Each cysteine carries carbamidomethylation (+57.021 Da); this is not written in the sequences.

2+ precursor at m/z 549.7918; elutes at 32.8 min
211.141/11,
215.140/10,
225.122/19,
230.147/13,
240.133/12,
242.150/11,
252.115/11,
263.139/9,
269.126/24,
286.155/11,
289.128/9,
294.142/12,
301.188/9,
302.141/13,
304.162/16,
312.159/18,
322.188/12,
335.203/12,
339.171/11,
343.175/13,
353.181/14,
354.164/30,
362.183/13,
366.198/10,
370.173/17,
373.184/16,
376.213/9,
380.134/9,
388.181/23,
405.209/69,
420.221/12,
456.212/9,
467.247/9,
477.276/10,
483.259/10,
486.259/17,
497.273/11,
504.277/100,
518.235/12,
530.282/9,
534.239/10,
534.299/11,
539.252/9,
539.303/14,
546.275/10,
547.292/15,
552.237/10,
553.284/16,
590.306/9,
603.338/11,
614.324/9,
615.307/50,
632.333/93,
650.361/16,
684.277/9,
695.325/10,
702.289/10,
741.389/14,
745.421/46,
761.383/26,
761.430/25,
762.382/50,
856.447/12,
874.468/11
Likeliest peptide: [Gln->pyro-Glu]-QIELEEARK
Chance of being right: 90%
Modifications: cyclisation to pyroglutamate on the N-terminus | Chemical formula: C47H79N13O17 | Precursor error: -2.4 ppm | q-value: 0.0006 | Observed mass: 1097.569 Da | Order taken from the database: Q1-I2, E5-K9
Ions assigned: 632.333 (y5); 745.421 (y6); 225.122 (b2); 354.164 (b3); 467.247 (b4); 486.259 (y4-NH3); 614.324 (y5-H2O); 615.307 (y5-NH3); 856.447 (y7-H2O)

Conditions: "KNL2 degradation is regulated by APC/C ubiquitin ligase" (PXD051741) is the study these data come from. Sampled organism(s): Arabidopsis thaliana. Experimental condition: extract: IgG bead affinity purification, in-gel tryptic digest. The sample was digested using trypsin. The instrument in this experiment was maXis.